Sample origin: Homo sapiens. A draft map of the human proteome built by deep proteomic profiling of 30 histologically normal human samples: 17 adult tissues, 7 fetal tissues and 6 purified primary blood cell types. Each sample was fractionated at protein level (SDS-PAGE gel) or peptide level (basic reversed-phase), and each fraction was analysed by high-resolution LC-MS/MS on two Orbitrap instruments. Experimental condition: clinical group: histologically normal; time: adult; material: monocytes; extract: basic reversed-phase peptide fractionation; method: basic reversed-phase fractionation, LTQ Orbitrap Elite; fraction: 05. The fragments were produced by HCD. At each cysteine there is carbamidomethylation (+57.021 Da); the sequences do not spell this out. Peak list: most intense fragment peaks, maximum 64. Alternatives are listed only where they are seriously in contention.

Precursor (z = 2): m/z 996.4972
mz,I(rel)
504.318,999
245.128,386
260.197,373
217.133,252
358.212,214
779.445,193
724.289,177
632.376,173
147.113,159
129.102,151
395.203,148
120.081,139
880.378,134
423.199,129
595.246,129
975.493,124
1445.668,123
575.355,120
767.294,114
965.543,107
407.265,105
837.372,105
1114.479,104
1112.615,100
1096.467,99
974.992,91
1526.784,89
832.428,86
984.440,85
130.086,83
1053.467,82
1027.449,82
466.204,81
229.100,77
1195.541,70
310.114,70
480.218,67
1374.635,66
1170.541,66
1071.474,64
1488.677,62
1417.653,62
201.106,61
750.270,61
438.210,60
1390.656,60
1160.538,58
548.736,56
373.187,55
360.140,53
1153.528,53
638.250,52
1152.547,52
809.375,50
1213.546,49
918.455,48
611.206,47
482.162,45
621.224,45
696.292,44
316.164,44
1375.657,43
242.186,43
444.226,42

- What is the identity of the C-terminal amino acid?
  K, that is, lysine.

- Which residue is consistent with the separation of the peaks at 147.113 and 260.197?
  They sit 113.084 apart, and that matches leucine or isoleucine (L/I) (residue mass 113.084).

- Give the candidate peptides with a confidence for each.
  (+43.01)-IGDHGDELFSVFGAPFLK
ID confidence: confident
Also possible: none

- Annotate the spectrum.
  147.113 -> y1+ +K | 260.197 -> y2+ +L | 407.265 -> y3+ +F | 504.318 -> y4+ +P | 575.355 -> y5+ +A | 632.376 -> y6+ +G | 779.445 -> y7+ +F | 965.543 -> y9+ +SV | 1112.615 -> y10+ +F | 1526.784 -> y14+ | 832.428 -> y15++ +H | 918.455 -> y17++ +GD | 466.204 -> b4+ | 638.250 -> b6+ +GD | 767.294 -> b7+ +E | 880.378 -> b8+ +L | 1027.449 -> b9+ +F | 1114.479 -> b10+ +S | 1213.546 -> b11+ +V | 1488.677 -> b14+ +FGA | 130.086 -> y1-NH3+ | 242.186 -> y2-H2O+ | 1096.467 -> b10-H2O+ | 548.736 -> b10-H2O++ | 1195.541 -> b11-H2O+ | 129.102 -> a1+ | 438.210 -> a4+ | 217.133 -> internal PF-CO | 245.128 -> internal PF | 310.114 -> internal GDH | 316.164 -> internal APF | 358.212 -> internal PFL | 373.187 -> internal FGAP | 120.081 -> immonium F

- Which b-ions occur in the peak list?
  b4, b6, b7, b8, b9, b10, b11 and b14.

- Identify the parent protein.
  Liver carboxylesterase 1 (CES1, P23141), residues 465 to 482.

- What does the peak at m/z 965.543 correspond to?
  That peak, m/z 965.543, is y9+: the last 9 residues (SVFGAPFLK), charge 1+.